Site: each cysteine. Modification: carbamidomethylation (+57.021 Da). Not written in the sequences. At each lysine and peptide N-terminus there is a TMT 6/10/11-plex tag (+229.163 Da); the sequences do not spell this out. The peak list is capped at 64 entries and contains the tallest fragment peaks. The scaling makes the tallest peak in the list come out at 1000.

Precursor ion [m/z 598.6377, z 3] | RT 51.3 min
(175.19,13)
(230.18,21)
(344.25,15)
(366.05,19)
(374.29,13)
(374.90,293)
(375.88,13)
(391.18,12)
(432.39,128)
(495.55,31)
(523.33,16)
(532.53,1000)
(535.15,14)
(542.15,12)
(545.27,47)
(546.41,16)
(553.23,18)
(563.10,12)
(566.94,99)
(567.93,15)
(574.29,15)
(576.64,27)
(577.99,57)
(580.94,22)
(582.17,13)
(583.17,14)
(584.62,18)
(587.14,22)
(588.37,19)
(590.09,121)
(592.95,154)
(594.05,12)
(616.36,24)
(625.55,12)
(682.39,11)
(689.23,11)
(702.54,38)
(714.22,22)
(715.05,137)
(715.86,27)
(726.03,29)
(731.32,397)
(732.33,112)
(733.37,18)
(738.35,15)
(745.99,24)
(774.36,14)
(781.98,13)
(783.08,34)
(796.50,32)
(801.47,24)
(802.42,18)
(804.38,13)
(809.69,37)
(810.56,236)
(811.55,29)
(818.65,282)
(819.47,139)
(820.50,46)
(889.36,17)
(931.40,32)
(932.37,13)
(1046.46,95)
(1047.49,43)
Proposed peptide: NSNADAEDKSER, secure
Mass error: -2.5 ppm
Bond coverage: 9 of 11
From protein: Polyglutamine-binding protein 1 (Pqbp1, Q6PCT5)
Location: 94-105
Taxon: Rattus norvegicus
Order not fixed by the main ion series: S2-N3, A6-E7
Labelled peaks: y4++ at 374.90, y5++ at 432.39, y7++ at 532.53, y8++ at 590.09, y11++ at 726.03, b3+ at 545.27, b4+ at 616.36, b5+ at 731.32, b7+ at 931.40, b8+ at 1046.46, b9++ at 702.54, b10++ at 745.99, b11++ at 810.56, y8-H2O++ at 580.94, b5-NH3+ at 714.22, b11-H2O++ at 801.47, precursor-H2O+++ at 592.95, b3+ M+1 at 546.41, b5+ M+1 at 732.33, b7+ M+1 at 932.37, b8+ M+1 at 1047.49

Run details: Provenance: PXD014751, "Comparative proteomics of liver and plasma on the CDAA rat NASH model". Sample from Rattus norvegicus. Recorded for this sample: strain: Han Wistar (RjHan:WI); time: 12 weeks on diet; diet: CDAA and CSAA animals mixed in one TMT plex. Digestion enzyme: trypsin. Mass spectrometer Orbitrap Fusion Lumos, fragmentation CID. Fragment m/z values are accurate only to about 0.5.